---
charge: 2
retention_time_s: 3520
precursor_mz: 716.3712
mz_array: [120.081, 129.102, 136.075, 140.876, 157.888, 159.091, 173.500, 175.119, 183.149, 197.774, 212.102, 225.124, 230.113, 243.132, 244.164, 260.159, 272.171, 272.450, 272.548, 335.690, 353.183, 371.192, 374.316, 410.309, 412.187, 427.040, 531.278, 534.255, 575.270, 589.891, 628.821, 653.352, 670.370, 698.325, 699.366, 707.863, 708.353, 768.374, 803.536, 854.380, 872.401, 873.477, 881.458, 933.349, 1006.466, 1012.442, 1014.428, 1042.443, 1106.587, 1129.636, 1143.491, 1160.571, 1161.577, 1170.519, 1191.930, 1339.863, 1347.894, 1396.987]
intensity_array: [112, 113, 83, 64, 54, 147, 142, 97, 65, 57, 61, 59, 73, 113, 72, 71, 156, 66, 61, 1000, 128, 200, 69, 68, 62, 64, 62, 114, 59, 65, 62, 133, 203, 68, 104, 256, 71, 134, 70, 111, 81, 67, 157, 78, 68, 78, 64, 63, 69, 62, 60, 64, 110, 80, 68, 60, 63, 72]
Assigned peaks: {"y6^2": 335.690, "precursor-17^2": 707.863, "y6": 670.370, "b3": 371.192, "y8-17": 881.458, "y2": 272.171, "y7-17": 768.374, "y6-17": 653.352, "b3-18": 353.183, "b4": 534.255, "b2": 243.132, "y1": 175.119, "imm(Y)": 136.075, "TQ internal": 230.113, "b10": 1160.571, "y9^2": 531.278, "TQ-18 internal": 212.102, "b2-18": 225.124}
Candidates:
1. [+27.9949]-LTQYIDGQGRPR - 0.85
Modified residues: formylation on the N-terminus | Molecular formula: C61H98N20O20 | Theoretical neutral mass: 1430.7266 Da | Cleavages seen: 6 of 11 | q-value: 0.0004 | Precursor neutral mass: 1430.728 Da | Residues whose order the peaks leave open: L1-T2, I5-D6, G7-R10

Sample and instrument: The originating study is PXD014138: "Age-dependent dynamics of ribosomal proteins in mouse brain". The sample analysed here came from Mus musculus. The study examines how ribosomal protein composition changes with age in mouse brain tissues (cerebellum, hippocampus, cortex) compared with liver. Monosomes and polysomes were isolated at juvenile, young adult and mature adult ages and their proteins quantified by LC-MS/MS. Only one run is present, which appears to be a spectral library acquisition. The sample: strain: CD-1 IGS. Proteolytic enzyme: trypsin. Measurements were performed with Orbitrap Fusion as the instrument.